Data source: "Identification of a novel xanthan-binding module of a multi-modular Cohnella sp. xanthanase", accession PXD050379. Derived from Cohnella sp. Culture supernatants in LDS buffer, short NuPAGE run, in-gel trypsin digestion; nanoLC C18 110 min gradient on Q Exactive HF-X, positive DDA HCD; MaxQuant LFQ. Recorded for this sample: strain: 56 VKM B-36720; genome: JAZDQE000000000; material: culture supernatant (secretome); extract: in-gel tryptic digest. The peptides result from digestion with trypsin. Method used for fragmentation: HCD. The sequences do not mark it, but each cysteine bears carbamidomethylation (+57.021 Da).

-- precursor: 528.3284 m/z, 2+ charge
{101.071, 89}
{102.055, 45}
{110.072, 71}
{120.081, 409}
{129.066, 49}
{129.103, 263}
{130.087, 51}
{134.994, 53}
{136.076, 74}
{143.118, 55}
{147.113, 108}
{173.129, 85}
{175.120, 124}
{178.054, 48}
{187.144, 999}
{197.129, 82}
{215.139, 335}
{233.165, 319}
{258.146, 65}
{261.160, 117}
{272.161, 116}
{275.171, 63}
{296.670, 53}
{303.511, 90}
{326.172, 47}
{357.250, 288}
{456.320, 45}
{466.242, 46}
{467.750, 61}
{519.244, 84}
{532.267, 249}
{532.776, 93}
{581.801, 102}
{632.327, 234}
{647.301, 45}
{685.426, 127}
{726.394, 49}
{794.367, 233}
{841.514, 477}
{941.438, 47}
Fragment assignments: 147.113 -> y1, 357.250 -> y3, 456.320 -> y4, 685.426 -> y6, 841.514 -> y8, 215.139 -> b2, 272.161 -> b3, 129.103 -> y1-H2O, 130.087 -> y1-NH3, 197.129 -> b2-H2O, 187.144 -> a2, 258.146 -> internal GVT, 101.071 -> immonium Q
Suggested sequence: TLGVTQVPLK
Probability: 0.99
Alternatives: none found
PTMs: none
Formula: C48H86N12O14
Calculated monoisotopic mass: 1054.6386 Da
Mass error: +3.4 ppm
Intensity explained: 51%
Bond coverage: 6 of 9
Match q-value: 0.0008
From protein: Large ribosomal subunit protein bL9 (rplI, A0ABT6TRN1)
Position in protein: 122-131
Residues whose order the peaks leave open: T1-L2, T5-Q6, P8-L9